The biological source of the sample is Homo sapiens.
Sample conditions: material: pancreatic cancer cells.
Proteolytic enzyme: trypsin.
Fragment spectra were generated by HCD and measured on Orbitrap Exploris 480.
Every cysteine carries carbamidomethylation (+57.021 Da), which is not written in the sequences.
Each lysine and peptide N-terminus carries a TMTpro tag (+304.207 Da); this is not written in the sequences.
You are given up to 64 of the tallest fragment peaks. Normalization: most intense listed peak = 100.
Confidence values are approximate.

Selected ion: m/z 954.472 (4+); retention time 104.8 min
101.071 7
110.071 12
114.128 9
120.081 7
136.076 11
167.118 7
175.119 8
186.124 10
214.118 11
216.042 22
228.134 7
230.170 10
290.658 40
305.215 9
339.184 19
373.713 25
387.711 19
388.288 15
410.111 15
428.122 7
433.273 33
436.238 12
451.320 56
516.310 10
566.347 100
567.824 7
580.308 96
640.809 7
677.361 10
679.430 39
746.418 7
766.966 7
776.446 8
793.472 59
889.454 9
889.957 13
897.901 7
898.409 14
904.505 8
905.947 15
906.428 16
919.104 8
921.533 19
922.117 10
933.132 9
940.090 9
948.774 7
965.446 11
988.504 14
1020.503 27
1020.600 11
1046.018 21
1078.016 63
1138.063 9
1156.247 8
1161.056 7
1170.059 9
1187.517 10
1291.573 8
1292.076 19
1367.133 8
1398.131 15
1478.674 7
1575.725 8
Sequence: QM[Oxidation]PPPPPCPGRELFDDPSY[Phospho]VNVQNLDK
Match confidence: high
Other contenders: none found
PTMs: oxidation on M2 and phosphorylation on Y19
Chemical formula: C153[13C]14H259N38[15N]4O53PS2
Calculated monoisotopic mass: 3813.8393 Da
Explained intensity: 66%
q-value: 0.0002
Taxon: Homo sapiens
Neutral mass: 3813.859 Da
Order not fixed by the main ion series: P4-L13, F14-D15, P17-S18
Matched peaks: 101.071 imm Q; 120.081 imm F; 136.076 imm Y; 186.124 int(VN-CO); 214.118 int(VN); 216.042 imm Y(ph); 228.134 int(VQ); 305.215 tag ion; 410.111 int(PSY[Phospho]-H2O); 428.122 int(PSY[Phospho]); 433.273 b1; 451.320 y1; 516.310 b2-CH4SO; 566.347 y2; 567.824 y7^2; 580.308 b2; 677.361 b3; 679.430 y3; 776.446 y4-NH3; 793.472 y4; 889.454 b13^2; 889.957 b13^2 iso1; 904.505 y5-NH3; 921.533 y5; 1020.503 b15^2; 1020.600 y6; 1078.016 b16^2; 1161.056 b18-H2O^2; 1170.059 b18^2; 1291.573 b19^2; 1292.076 b19^2 iso1; 1367.133 y20-NH3^2; 1398.131 b21^2